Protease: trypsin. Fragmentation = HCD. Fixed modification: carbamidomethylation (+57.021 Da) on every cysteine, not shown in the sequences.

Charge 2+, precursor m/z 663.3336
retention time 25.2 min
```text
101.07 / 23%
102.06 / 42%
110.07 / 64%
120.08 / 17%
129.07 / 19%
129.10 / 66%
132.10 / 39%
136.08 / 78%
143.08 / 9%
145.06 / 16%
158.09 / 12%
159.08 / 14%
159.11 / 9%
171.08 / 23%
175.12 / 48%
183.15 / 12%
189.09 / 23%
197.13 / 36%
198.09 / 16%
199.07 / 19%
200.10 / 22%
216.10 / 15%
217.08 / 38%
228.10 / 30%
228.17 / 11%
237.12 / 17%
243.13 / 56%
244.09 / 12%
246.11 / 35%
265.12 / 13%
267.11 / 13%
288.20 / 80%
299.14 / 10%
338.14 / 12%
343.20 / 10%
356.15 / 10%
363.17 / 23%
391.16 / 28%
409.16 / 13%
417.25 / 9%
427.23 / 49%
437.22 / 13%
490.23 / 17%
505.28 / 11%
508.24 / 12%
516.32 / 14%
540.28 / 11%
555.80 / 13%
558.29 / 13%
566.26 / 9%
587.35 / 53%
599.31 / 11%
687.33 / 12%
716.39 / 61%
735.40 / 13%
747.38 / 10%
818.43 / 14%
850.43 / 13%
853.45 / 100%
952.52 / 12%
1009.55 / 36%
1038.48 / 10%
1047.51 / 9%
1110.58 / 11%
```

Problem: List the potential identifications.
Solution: {"SGTYVKVDQSEI": "confident"}

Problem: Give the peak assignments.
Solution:
- 101.07: imm Q
- 102.06: imm E
- 132.10: y1+
- 136.08: imm Y
- 145.06: b2+
- 228.10: b3-H2O+
- 243.13: y2-H2O+
- 246.11: b3+
- 343.20: internal-KVD
- 391.16: b4-H2O+
- 490.23: b5-H2O+
- 508.24: b5+
- 735.40: b7+
- 818.43: y7+
- 850.43: b8+
- 1047.51: b10-H2O+

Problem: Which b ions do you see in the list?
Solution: b2, b3, b5, b7 and b8.